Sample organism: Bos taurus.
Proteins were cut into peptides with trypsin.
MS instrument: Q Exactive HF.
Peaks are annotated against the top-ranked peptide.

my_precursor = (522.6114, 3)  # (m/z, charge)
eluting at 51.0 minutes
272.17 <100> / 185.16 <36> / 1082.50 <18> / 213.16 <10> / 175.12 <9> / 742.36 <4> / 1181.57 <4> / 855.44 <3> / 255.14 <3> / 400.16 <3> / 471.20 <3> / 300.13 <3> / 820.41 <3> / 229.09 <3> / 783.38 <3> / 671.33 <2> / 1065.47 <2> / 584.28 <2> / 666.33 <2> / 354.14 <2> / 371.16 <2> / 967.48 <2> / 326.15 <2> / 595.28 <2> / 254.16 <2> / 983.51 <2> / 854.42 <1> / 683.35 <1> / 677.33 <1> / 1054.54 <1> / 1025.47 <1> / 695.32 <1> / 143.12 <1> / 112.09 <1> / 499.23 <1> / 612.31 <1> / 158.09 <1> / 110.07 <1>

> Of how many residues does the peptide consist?
Its length is 15 residues.

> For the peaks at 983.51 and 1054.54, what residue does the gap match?
The two peaks differ by 71.03; this matches alanine (A), residue mass 71.04.

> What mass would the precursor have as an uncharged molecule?
Computed: 1564.812 Da. Method: (m/z − 1.00728) × 3.

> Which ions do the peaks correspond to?
272.17 y(2), 185.16 a(2), 213.16 b(2), 175.12 y(1), 742.36 y(6), 855.44 y(7), 255.14 y(2)-NH3, 400.16 internal HFD, 471.20 internal AHFD, 300.13 internal GGNA, 229.09 internal GGN, 671.33 y(5), 254.16 y(2)-H2O, 983.51 y(8), 677.33 y(13) 2+, 1054.54 y(9), 112.09 Imm-R-NH3, 158.09 y(1)-NH3, 110.07 Imm-H

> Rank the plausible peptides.
IVGGNAAQLAHFDPR (near certain)